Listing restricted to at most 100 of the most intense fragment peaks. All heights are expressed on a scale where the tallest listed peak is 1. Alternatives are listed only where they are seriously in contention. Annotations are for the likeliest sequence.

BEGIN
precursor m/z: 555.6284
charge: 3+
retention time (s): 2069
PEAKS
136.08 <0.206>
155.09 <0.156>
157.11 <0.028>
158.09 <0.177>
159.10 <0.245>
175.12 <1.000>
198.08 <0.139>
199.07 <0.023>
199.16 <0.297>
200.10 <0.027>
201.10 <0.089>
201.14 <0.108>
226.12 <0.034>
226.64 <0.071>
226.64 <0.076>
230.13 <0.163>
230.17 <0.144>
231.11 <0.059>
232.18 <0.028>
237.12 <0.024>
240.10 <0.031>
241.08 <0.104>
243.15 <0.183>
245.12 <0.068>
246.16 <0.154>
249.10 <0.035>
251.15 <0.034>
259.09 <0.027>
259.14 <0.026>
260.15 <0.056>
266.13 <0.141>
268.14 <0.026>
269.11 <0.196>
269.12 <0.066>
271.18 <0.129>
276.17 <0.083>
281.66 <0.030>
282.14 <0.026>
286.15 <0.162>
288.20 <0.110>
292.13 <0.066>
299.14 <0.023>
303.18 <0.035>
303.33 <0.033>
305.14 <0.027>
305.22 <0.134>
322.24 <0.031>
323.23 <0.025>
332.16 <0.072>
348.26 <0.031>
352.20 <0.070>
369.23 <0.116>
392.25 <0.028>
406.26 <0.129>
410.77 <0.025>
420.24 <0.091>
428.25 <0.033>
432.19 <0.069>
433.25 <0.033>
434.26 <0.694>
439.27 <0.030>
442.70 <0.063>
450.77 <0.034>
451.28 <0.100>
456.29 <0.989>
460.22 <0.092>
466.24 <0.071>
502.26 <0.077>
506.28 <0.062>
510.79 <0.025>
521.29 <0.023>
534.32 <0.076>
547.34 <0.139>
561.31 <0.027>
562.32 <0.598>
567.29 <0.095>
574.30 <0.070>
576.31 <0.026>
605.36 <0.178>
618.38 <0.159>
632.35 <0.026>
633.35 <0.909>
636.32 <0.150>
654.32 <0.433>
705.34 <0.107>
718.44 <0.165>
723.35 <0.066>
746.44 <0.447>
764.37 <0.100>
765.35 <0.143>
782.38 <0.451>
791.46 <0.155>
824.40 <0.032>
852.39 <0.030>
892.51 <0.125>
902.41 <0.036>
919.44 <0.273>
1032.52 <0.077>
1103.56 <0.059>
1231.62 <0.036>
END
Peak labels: 175.12 -> y1 | 303.18 -> y2 | 466.24 -> y3 | 567.29 -> y4 | 654.32 -> y5 | 782.38 -> y6 | 919.44 -> y7 | 460.22 -> y7^2+ | 1032.52 -> y8 | 1103.56 -> y9 | 1231.62 -> y10 | 434.26 -> b1 | 562.32 -> b2 | 633.35 -> b3 | 746.44 -> b4 | 506.28 -> b6^2+ | 157.11 -> y1-H2O | 158.09 -> y1-NH3 | 286.15 -> y2-NH3 | 636.32 -> y5-H2O | 764.37 -> y6-H2O | 765.35 -> y6-NH3 | 902.41 -> y7-NH3 | 406.26 -> a1 | 534.32 -> a2 | 605.36 -> a3 | 718.44 -> a4 | 200.10 -> int(QA) | 251.15 -> int(LH) | 266.13 -> int(HQ) | 292.13 -> int(YQ) | 136.08 -> immonium Y | 305.22 -> cleaved tag
Ranked matches:
#1 [TMTpro]-EQALHQSTYQR (0.99)
Modifications: a TMTpro tag on the N-terminus | Error: +1.9 ppm | Bond coverage: 10 of 10 | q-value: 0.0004 | Protein match: Solute carrier family 7, member 14 (Slc7a14, D3ZSU3)

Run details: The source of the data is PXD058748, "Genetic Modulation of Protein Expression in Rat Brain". The sample comes from Rattus norvegicus. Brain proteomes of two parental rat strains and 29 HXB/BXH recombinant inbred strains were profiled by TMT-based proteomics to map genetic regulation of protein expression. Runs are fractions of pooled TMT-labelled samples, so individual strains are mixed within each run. Conditions of this sample: material: whole brain. Enzyme used for proteolysis: trypsin. Recorded with HCD fragmentation (instrument: Orbitrap Fusion).